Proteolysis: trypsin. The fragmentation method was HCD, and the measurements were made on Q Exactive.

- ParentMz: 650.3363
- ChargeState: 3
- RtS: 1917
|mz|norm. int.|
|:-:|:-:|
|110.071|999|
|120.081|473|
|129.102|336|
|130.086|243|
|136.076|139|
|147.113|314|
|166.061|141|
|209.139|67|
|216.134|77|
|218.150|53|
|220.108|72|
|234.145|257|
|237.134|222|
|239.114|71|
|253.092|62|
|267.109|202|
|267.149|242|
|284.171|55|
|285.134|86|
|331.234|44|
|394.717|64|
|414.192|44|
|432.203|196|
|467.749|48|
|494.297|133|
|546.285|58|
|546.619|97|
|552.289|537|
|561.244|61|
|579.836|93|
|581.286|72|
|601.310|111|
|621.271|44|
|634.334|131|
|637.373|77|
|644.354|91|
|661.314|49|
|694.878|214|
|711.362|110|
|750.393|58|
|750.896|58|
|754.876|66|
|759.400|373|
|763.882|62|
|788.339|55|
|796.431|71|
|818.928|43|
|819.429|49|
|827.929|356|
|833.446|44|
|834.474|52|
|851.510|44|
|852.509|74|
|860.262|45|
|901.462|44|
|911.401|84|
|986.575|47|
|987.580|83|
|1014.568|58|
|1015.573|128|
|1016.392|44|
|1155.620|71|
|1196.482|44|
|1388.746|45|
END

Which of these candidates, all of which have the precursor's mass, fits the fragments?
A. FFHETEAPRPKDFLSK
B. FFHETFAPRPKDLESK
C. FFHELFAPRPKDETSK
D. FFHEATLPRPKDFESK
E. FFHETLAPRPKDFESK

Pick A, FFHETEAPRPKDFLSK.

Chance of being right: 99%
Annotation: Imm-H 110.071, Imm-F 120.081, y1-H2O 129.102, y1-NH3 130.086, y1 147.113, y2-H2O 216.134, y2 234.145, internal HE-CO 239.114, internal HE 267.109, a2 267.149, internal FH 285.134, b3-H2O 414.192, b3 432.203, y4 494.297, y14+++ 552.289, b4 561.244, y10++ 579.836, y15+++ 601.310, y11++ 644.354, y12++ 694.878, y13-H2O++ 750.393, y13-H2O++ isotope 750.896, y13++ 759.400, y14-H2O++ 818.928, y14-H2O++ isotope 819.429, y14++ 827.929, y7 834.474, y15++ 901.462, y12 1388.746